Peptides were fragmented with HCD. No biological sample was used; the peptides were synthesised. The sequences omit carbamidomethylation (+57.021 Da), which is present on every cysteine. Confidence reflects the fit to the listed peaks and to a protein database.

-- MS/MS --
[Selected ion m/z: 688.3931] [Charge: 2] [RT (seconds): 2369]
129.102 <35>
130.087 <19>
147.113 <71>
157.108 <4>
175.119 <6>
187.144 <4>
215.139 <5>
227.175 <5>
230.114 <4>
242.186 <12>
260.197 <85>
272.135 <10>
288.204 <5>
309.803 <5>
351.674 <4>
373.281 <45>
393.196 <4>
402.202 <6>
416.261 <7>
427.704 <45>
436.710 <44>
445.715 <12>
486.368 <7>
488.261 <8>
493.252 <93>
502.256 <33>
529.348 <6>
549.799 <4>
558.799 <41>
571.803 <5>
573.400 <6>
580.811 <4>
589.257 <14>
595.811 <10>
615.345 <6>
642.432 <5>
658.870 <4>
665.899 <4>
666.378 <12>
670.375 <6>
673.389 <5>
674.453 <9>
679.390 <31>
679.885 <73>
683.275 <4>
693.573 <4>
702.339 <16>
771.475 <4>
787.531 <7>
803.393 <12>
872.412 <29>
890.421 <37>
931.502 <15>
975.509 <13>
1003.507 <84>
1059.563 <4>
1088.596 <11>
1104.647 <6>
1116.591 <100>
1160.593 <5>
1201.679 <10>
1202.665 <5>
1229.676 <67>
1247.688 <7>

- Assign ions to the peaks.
  147.11 is y1 | 260.20 is y2 | 373.28 is y3 | 486.37 is y4 | 573.40 is y5 | 674.45 is y6 | 787.53 is y7 | 1104.65 is y10 | 272.14 is b2 | 589.26 is b5 | 702.34 is b6 | 351.67 is b6++ | 803.39 is b7 | 402.20 is b7++ | 890.42 is b8 | 445.72 is b8++ | 1003.51 is b9 | 502.26 is b9++ | 1116.59 is b10 | 558.80 is b10++ | 1229.68 is b11 | 615.35 is b11++ | 129.10 is y1-H2O | 130.09 is y1-NH3 | 242.19 is y2-H2O | 1201.68 is y11-H2O | 1202.67 is y11-NH3 | 393.20 is b7-H2O++ | 872.41 is b8-H2O | 436.71 is b8-H2O++ | 493.25 is b9-H2O++ | 549.80 is b10-H2O++ | 975.51 is a9 | 1088.60 is a10 | 679.39 is precursor-H2O++ | 679.89 is precursor-NH3++ | 187.14 is int(IT-CO) | 215.14 is int(IT) | 227.18 is int(IL)

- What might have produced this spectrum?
  RDSTEITSILLK (prob. 0.99)

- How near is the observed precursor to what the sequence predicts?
  Using the theoretical m/z of 688.3932, one obtains an error of -0.1 ppm.

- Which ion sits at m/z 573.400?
  m/z 573.400 is labelled y5, which refers to the last 5 residues (SILLK), charge 1+.